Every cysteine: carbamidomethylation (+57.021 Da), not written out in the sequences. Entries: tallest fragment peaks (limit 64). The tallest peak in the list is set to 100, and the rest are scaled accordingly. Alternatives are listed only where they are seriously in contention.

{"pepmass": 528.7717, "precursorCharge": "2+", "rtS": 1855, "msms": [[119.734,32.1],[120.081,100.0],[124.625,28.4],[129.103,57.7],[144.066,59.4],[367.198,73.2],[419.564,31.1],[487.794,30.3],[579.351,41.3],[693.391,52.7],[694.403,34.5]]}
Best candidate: DTFNVIGYK
Posterior probability: 0.90
Matched intensity: 60% | Bond coverage: 3 of 8 | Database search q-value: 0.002 | Residues the ladder does not order: D1-F3, V5-I6, G7-K9
Ion assignments: 367.198 [y3] | 579.351 [y5] | 693.391 [y6] | 129.103 [y1-H2O] | 120.081 [imm. F]

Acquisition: Sample details: organism: Plasmodium falciparum. Cleavage enzyme: trypsin. Fragmentation was done with HCD.